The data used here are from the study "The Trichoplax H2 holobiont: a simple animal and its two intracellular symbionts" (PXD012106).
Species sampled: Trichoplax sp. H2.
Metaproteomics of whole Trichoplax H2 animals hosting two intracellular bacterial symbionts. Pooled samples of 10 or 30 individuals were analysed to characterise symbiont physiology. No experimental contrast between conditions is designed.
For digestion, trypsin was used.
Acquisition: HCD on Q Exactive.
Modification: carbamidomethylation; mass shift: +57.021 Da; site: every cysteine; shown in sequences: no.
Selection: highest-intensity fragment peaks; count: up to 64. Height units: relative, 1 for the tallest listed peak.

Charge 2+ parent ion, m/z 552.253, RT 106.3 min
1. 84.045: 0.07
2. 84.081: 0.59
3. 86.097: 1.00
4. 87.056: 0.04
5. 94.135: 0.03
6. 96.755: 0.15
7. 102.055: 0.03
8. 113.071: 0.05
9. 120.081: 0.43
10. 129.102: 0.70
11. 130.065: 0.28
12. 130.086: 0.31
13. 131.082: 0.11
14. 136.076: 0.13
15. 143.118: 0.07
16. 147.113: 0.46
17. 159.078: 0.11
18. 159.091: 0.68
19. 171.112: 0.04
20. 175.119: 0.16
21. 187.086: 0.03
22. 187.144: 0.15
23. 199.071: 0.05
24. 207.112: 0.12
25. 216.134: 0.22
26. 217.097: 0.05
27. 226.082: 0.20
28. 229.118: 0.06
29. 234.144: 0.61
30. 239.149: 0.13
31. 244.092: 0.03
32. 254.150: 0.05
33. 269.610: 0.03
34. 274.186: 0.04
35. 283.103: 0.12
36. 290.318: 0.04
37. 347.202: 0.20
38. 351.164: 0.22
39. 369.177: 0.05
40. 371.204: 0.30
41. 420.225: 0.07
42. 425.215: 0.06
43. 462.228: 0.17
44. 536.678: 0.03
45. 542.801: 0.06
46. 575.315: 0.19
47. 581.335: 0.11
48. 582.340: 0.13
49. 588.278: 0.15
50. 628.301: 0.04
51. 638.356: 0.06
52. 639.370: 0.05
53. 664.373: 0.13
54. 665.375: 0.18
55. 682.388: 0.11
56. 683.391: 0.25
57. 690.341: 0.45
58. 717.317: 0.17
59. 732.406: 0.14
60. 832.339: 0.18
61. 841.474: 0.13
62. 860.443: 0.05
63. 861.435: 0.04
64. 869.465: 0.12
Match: GTLDEYYSR, 99%
Modifications: none
Formula: C48H70N12O18
Share of listed intensity explained: 20%
Backbone bonds with an ion: 6 of 8
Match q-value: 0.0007
Source protein: Vacuolar proton pump subunit B (TRIADDRAFT_32492, B3SAY3)
Location: 480-488
Observed mass: 1102.491 Da
Stretches of unproven order: G1-T2, Y7-S8
Annotated peaks:
| m/z | ion |
|---|---|
| 84.045 | E-H2O immonium |
| 86.097 | L/I immonium |
| 102.055 | E immonium |
| 131.082 | a2 |
| 136.076 | Y immonium |
| 159.078 | b2 |
| 175.119 | y1 |
| 254.150 | b3-H2O |
| 369.177 | b4-H2O |
| 425.215 | y3 |
| 588.278 | y4 |
| 717.317 | y5 |
| 832.339 | y6 |